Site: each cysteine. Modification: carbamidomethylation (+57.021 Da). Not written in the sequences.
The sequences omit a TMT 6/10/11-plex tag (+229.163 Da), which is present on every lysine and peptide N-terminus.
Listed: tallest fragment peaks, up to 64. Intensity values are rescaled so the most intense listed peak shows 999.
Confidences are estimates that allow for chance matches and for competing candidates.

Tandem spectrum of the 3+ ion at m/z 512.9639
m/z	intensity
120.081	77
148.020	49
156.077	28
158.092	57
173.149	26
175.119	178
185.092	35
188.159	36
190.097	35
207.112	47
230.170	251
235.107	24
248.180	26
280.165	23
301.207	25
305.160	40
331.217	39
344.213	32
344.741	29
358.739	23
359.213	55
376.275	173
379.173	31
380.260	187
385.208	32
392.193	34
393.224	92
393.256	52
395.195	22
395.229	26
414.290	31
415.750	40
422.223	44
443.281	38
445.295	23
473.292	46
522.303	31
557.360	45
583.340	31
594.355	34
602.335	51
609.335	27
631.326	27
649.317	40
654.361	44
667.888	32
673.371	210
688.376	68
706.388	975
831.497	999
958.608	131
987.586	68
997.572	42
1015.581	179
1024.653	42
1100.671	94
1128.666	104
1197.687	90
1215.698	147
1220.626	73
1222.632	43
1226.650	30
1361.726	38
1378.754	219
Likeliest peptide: EKDPSLSFR [0.99]
Mods: only the fixed ones
Bond coverage: 8 of 8
Precursor neutral mass: 1535.870 Da
Residues whose order the peaks leave open: none
Peak identities: 175.119 -> y1 +R; 522.303 -> y4 +LSF; 609.335 -> y5 +S; 706.388 -> y6 +P; 359.213 -> b1 +E; 358.739 -> b2++ +K; 831.497 -> b3 +D; 1015.581 -> b5 +PS; 1128.666 -> b6 +L; 1215.698 -> b7 +S; 158.092 -> y1-NH3; 305.160 -> y2-NH3; 392.193 -> y3-NH3; 688.376 -> y6-H2O; 997.572 -> b5-H2O; 1197.687 -> b7-H2O; 673.371 -> b8-NH3++; 331.217 -> a1; 987.586 -> a5; 1100.671 -> a6; 185.092 -> internal-PS; 207.112 -> internal-SF-CO; 235.107 -> internal-SF; 385.208 -> internal-PSLS; 445.295 -> internal-KD-CO; 473.292 -> internal-KD; 120.081 -> F immonium; 230.170 -> whole tag

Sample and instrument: Protease for the digest: trypsin. Instrument | Orbitrap Fusion Lumos.